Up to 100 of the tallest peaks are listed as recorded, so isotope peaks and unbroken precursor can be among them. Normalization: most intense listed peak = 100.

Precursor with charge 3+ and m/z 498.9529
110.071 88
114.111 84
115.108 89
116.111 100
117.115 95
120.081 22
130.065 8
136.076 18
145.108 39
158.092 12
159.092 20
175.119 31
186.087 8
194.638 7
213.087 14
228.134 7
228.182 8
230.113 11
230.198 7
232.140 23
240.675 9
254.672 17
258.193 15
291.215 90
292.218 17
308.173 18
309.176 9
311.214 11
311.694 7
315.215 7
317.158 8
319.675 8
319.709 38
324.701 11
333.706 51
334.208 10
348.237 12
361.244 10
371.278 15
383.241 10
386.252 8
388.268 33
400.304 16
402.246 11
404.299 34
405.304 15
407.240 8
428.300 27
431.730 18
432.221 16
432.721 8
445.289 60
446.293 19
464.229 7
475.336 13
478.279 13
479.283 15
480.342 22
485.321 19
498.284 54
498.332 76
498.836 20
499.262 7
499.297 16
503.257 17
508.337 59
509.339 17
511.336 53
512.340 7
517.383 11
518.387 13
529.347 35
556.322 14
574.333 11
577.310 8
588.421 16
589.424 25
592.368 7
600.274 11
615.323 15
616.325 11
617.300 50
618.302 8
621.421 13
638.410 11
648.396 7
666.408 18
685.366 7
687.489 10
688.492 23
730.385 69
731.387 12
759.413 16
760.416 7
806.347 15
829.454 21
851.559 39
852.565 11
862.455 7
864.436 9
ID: [iTRAQ4plex]-LGITHVLNAAEGR 0.99
PTMs: an iTRAQ 4-plex tag on the N-terminus | Chemical formula: C62[13C]3H111N20[15N]O19 | Theoretical neutral mass: 1493.8436 Da | Error: -4.5 ppm | Explained intensity: 46% | Bonds covered: 11 of 12 | Protein: Dual specificity protein phosphatase 3 (Dusp3, Q9D7X3) | Protein positions: 54-66 | Observed mass: 1493.837 Da
What each peak is: 110.071 = H immonium, 114.111 = reporter, 115.108 = reporter, 116.111 = reporter, 117.115 = reporter, 145.108 = cleaved tag, 158.092 = y1-NH3, 175.119 = y1, 230.198 = a1, 232.140 = y2, 258.193 = b1, 315.215 = b2, 324.701 = b5-H2O^2+, 333.706 = b5^2+, 334.208 = b5^2+ iso1, 383.241 = b6^2+, 400.304 = a3, 428.300 = b3, 432.221 = y4, 503.257 = y5, 511.336 = b4-H2O, 512.340 = b4-H2O iso1, 529.347 = b4, 600.274 = y6-NH3, 617.300 = y6, 618.302 = y6 iso1, 638.410 = a5, 648.396 = b5-H2O, 666.408 = b5, 730.385 = y7, 731.387 = y7 iso1, 829.454 = y8

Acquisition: The origin of the sample is Mus musculus. Experimental condition: material: sperm; itraq mix: Cmtm4 knockout and wild type. Cleavage enzyme: trypsin. The instrument used was Q Exactive.